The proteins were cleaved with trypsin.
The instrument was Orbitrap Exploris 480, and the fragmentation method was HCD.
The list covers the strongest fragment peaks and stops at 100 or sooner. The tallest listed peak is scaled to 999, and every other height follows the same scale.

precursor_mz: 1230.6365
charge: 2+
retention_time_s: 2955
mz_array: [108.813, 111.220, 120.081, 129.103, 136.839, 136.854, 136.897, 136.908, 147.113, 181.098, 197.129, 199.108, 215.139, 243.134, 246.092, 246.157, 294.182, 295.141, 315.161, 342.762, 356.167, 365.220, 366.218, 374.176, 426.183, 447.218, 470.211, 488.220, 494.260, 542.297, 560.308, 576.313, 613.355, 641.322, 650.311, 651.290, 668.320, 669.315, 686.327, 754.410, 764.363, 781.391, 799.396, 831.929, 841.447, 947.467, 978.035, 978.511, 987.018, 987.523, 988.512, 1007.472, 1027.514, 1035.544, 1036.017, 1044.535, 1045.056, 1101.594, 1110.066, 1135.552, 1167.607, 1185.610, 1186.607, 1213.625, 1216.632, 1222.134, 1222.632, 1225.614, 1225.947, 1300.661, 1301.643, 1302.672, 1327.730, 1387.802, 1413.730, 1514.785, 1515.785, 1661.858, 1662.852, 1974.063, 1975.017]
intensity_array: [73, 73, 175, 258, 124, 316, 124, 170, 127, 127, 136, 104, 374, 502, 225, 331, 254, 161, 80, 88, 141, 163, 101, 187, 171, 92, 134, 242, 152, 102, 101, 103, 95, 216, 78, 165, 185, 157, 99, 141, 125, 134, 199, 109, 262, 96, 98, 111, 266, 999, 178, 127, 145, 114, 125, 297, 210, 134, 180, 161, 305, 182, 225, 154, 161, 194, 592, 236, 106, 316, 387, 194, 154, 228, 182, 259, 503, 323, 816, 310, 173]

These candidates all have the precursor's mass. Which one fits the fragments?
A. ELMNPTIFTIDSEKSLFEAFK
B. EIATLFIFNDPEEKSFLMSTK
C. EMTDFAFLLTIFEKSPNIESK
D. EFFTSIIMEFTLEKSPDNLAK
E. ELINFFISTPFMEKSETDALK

Candidate A. Count the b and y ions that match: 18 for A, 2 for B, 1 for C, 2 for D and 2 for E.

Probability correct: 0.90
Marked peaks: Imm-F (120.081), y1-18 (129.103), y1 (147.113), a2 (215.139), b2 (243.134), y2 (294.182), b3-18 (356.167), y3 (365.220), b3 (374.176), b4-18 (470.211), b4 (488.220), y4 (494.260), int(PTIFT) (560.308), y5 (641.322), b6-18 (668.320), b6 (686.327), y6 (754.410), b7-18 (781.391), b7 (799.396), y7 (841.447), y17-17^2 (978.511), y17^2 (987.018), y18-17^2 (1035.544), y10-18 (1167.607), y10 (1185.610), y10 M+1 (1186.607), y11 (1300.661), y12 (1413.730), y13 (1514.785), y14 (1661.858)